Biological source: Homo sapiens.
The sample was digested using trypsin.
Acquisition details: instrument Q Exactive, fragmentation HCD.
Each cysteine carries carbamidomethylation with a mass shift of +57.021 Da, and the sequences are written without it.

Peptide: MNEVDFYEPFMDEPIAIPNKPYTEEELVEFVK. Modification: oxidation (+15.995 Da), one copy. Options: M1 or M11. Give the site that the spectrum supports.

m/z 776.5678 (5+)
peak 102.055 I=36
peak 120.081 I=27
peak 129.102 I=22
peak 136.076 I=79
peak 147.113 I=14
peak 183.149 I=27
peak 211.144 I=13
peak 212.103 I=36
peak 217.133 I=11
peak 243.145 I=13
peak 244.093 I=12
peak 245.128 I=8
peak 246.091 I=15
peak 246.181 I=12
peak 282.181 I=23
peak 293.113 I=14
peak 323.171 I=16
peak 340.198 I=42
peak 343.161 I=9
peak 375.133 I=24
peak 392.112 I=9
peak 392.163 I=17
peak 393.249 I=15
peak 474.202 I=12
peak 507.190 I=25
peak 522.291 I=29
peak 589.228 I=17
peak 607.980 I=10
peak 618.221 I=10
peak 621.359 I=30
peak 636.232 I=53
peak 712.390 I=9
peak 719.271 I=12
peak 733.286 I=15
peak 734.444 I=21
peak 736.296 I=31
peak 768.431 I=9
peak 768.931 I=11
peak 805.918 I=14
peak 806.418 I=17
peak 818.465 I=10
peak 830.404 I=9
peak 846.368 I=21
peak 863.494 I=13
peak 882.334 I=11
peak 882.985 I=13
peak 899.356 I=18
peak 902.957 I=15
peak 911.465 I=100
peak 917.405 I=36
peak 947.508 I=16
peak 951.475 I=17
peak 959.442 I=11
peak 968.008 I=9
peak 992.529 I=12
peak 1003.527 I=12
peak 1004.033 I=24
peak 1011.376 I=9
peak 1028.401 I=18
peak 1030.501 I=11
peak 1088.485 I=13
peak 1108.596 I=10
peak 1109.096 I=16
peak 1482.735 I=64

Position of the modification: M11. Written out: MNEVDFYEPFM[Oxidation]DEPIAIPNKPYTEEELVEFVK. On the basis of b3 at 375.133, b6 at 736.296 and b8 at 1028.401, the site that fits is M11, not M1.

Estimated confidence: confident, 99%
Peak labels:
147.113: y1 +K
246.181: y2 +V
393.249: y3 +F
522.291: y4 +E
621.359: y5 +V
734.444: y6 +L
863.494: y7 +E
992.529: y8 +E
1482.735: y12
805.918: y13++ +K
911.465: y15++ +PN
607.980: y15+++
968.008: y16++ +I
1003.527: y17++ +A
1108.596: y19++ +PI
246.091: b2 +MN
375.133: b3 +E
474.202: b4 +V
589.228: b5 +D
736.296: b6 +F
899.356: b7 +Y
1028.401: b8 +E
129.102: y1-H2O
902.957: y15-NH3++
719.271: b6-NH3
882.334: b7-NH3
1011.376: b8-NH3
183.149: internal PI-CO
211.144: internal PI
212.103: internal PN
217.133: internal PF-CO
243.145: internal NK
244.093: internal NE
245.128: internal PF
282.181: internal PIA
293.113: internal YE
340.198: internal PNK
343.161: internal NEV
392.112: internal M[Oxidation]DE
392.163: internal PFM[Oxidation]
507.190: internal PFM[Oxidation]D
636.232: internal PFM[Oxidation]DE
733.286: internal PFM[Oxidation]DEP
102.055: immonium E
120.081: immonium F
136.076: immonium Y
806.418: y13++ 13C
1004.033: y17++ 13C
1109.096: y19++ 13C